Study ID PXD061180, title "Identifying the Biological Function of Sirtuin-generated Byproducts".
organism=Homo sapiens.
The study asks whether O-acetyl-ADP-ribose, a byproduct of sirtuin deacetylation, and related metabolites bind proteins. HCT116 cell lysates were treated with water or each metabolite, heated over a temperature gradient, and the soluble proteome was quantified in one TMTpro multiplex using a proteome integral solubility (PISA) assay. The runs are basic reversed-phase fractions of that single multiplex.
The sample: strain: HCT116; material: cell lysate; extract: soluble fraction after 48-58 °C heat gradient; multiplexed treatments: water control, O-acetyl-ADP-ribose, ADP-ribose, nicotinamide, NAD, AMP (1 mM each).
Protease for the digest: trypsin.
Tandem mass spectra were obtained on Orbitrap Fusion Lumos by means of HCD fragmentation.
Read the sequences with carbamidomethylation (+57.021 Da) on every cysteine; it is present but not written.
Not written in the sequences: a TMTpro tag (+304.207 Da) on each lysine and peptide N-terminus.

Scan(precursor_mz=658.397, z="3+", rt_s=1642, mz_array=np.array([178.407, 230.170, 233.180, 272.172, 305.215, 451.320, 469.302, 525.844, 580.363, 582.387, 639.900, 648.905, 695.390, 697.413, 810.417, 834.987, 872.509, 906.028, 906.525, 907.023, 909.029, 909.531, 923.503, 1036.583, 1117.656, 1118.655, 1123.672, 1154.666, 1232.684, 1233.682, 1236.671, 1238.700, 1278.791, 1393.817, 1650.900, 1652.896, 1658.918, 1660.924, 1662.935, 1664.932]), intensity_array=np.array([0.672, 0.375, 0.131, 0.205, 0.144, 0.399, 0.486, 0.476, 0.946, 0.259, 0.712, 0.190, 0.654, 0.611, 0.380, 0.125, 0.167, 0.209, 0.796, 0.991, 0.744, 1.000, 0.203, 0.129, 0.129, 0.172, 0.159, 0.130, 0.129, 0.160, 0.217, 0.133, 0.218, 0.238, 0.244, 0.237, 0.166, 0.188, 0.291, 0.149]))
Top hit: KALEIDDEK, less likely, 35%; KALEDIDEK, less likely, 35%; anything else, less likely, 30%
Precursor neutral mass: 1972.169 Da
Fragment matches, taking the likeliest candidate: 451.320 [y1] | 580.363 [y2] | 695.390 [y3] | 810.417 [y4] | 923.503 [y5] | 1236.671 [y8] | 525.844 [b4++] | 582.387 [b5++] | 1278.791 [b6] | 639.900 [b6++] | 1393.817 [b7] | 697.413 [b7++] | 305.215 [cleaved tag]